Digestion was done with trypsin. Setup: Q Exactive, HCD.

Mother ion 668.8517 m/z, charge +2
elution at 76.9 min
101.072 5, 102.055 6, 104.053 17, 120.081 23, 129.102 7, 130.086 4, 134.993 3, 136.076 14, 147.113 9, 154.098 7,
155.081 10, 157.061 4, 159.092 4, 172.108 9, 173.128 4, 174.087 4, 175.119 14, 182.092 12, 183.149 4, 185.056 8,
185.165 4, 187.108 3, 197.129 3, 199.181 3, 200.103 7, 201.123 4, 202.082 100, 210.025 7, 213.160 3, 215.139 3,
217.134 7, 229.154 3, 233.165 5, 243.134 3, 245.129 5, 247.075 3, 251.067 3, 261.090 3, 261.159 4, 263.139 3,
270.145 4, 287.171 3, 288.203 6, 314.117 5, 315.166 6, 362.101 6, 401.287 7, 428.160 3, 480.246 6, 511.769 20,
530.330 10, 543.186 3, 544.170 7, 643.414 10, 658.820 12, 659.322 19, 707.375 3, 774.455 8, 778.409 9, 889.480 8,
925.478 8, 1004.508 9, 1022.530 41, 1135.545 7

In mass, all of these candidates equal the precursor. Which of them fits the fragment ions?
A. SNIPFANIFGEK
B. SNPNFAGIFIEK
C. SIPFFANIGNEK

Option: A; peptide: SNIPFANIFGEK.

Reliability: 99%
Annotation:
mz,ion
147.113,y1
480.246,y4
707.375,y6
778.409,y7
925.478,y8
1022.530,y9
511.769,y9²⁺
202.082,b2
315.166,b3
129.102,y1-H2O
130.086,y1-NH3
185.056,b2-NH3
174.087,a2
287.171,a3
217.134,int PF-CO
233.165,int IF-CO
245.129,int PF
261.159,int IF
102.055,imm E
120.081,imm F